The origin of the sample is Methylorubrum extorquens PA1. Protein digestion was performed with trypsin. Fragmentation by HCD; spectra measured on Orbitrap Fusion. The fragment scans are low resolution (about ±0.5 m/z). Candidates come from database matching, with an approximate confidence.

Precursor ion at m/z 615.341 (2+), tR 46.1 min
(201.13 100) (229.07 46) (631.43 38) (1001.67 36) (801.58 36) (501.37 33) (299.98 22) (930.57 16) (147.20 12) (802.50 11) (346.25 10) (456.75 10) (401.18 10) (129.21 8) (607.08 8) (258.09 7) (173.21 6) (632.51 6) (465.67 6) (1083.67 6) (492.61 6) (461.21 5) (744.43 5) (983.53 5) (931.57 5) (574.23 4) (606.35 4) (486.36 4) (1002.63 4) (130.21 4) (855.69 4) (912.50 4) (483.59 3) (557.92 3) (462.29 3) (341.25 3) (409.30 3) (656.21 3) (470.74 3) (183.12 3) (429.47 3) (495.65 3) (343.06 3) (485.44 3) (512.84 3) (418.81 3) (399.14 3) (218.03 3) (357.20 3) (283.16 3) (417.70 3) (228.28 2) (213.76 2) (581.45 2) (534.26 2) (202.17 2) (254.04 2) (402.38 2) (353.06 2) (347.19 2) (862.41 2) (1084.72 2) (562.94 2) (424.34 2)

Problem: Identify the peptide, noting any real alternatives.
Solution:
  DIAEGLGLDKAK - 99%

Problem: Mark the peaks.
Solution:
m/z 147.20: y1 +K
m/z 346.25: y3 +KA
m/z 461.21: y4 +D
m/z 631.43: y6 +GL
m/z 744.43: y7 +L
m/z 801.58: y8 +G
m/z 930.57: y9 +E
m/z 1001.67: y10 +A
m/z 501.37: y10²⁺
m/z 229.07: b2 +DI
m/z 299.98: b3 +A
m/z 486.36: b5 +EG
m/z 1083.67: b11
m/z 129.21: y1-H2O
m/z 912.50: y9-H2O
m/z 456.75: y9-H2O²⁺
m/z 983.53: y10-H2O
m/z 581.45: b6-H2O
m/z 201.13: a2
m/z 401.18: a4 or y8²⁺
m/z 632.51: y6+i
m/z 802.50: y8+i
m/z 931.57: y9+i
m/z 1002.63: y10+i
m/z 1084.72: b11+i